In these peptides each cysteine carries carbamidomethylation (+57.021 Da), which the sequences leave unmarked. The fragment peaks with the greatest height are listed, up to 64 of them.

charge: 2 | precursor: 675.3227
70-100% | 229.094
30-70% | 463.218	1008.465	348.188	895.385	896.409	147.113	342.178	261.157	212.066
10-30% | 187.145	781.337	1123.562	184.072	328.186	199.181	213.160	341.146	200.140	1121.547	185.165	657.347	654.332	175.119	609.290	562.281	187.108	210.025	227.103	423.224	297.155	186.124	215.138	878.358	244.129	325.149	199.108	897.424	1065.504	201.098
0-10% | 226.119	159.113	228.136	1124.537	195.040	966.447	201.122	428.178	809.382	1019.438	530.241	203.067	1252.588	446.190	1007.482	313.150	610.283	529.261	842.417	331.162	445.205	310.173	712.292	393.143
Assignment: NNILNGDADFEK [0.99]
Mods: none | Monoisotopic mass: 1348.6259 Da | Mass error: +3.7 ppm | Matched intensity: 36% | Cleavages seen: 7 of 11 | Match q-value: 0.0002 | Measured neutral mass: 1348.631 Da
Assignments: 147.113 y1; 201.098 a2; 212.066 b2-NH3; 229.094 b2; 325.149 b3-NH3; 342.178 b3; 423.224 y3; 609.290 y5; 781.337 y7; 878.358 y8-NH3; 895.385 y8; 1008.465 y9; 1121.547 y10

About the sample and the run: The sample: organism: Plasmodium falciparum; strain: NF54; extract: streptavidin pull-down of biotinylated proteins; method: nanoLC-MS/MS Orbitrap Exploris 480 DDA positive mode. Proteins were cut into peptides with trypsin. Fragmentation used: HCD.